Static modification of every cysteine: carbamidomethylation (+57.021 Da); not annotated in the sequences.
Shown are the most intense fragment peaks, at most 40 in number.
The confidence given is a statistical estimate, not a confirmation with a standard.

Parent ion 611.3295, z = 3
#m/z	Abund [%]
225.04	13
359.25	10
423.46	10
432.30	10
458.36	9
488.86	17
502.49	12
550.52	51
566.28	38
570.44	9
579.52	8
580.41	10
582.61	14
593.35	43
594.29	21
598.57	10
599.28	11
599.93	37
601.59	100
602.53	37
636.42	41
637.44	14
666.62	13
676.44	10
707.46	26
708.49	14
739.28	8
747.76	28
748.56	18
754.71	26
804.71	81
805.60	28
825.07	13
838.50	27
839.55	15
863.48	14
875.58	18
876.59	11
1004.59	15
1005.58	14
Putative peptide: SHLQNLSTLMAPTYKK - probable, 90%
Theoretical neutral mass: 1830.9662 Da
Bonds covered: 8 of 15
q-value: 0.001
Measured neutral mass: 1830.967 Da
Peptide ends: one end was not made by the enzyme
Residues whose order the peaks leave open: Q4-N5, S7-L9, P12-K16
Ions assigned: b2 (225.04); b8-H2O++ (432.30); b9-H2O++ (488.86); y10++ (570.44); b5 (580.41); y15+++ (582.61); b11++ (599.28); y5 (636.42); y5 isotope (637.44); b6-NH3 (676.44); y6 (707.46); y6 isotope (708.49); y13++ (747.76); y14++ (804.71); y7 (838.50); y7 isotope (839.55); b8-H2O (863.48)

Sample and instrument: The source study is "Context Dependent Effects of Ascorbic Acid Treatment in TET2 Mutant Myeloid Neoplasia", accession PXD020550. Source organism: Homo sapiens. The peptides come from proteins digested with trypsin. Which instrument and fragmentation? LTQ Orbitrap Elite and CID. Low-resolution MS/MS; allow 0.5 m/z on fragment masses.